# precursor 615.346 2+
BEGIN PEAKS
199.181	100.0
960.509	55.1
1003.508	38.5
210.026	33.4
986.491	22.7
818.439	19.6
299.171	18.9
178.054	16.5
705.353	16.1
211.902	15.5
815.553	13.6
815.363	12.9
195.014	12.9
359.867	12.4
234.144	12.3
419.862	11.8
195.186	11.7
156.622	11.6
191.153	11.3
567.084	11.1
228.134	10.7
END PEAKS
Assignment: LIGGALAQR[Deamidated]DSK
P(correct): 85%
Competing matches: n/a
Chemical formula: C52H92N16O18
Calculated monoisotopic mass: 1228.6776 Da
Explained intensity: 51%
Cleavages seen: 4 of 11
Observed mass: 1228.677 Da
Stretches of unproven order: G3-A5, A7-D10, S11-K12
Interpreted peaks: a(2) (199.181) | internal-IGG (228.134) | y(2) (234.144) | internal-IGGA (299.171) | y(6) (705.353) | y(7) (818.439) | y(10)-NH3 (986.491) | y(10) (1003.508)

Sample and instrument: Digest: trypsin. Mass spectrometer Q Exactive, fragmentation HCD.